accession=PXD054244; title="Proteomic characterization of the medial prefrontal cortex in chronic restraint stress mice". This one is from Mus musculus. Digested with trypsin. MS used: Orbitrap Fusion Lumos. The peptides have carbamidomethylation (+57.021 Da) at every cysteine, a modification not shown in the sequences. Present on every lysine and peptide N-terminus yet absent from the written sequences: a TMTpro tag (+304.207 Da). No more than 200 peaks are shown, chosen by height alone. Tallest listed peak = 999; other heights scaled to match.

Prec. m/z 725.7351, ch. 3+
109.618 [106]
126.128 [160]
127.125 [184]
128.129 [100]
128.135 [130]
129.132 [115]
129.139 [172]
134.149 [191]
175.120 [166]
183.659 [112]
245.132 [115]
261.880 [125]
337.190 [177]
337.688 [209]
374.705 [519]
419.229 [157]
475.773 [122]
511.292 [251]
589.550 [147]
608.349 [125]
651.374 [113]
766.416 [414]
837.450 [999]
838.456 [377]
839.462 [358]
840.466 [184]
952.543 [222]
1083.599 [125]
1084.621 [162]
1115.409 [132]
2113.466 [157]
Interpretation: AMTTGAIAAMLSTILYSR (90%)
Mass error: +3.3 ppm
Matched intensity: 64%
Bonds covered: 7 of 17
Protein match: Proteasome subunit beta type-1 (Psmb1, O09061)
Protein positions: 109-126
Taxon: Mus musculus
Neutral mass: 2174.183 Da
Fragment assignments: 837.450 (b6), 766.416 (b5), 838.456 (b6 13C), 839.462 (b6 13C2), 952.543 (y8), 134.149 (reporter), 840.466 (b6 13C3), 127.125 (reporter), 129.139 (reporter), 175.120 (y1), 126.128 (reporter), 128.135 (reporter), 608.349 (b3), 1083.599 (y9), 245.132 (int(ML)), 129.132 (reporter), 651.374 (y5), 128.129 (reporter)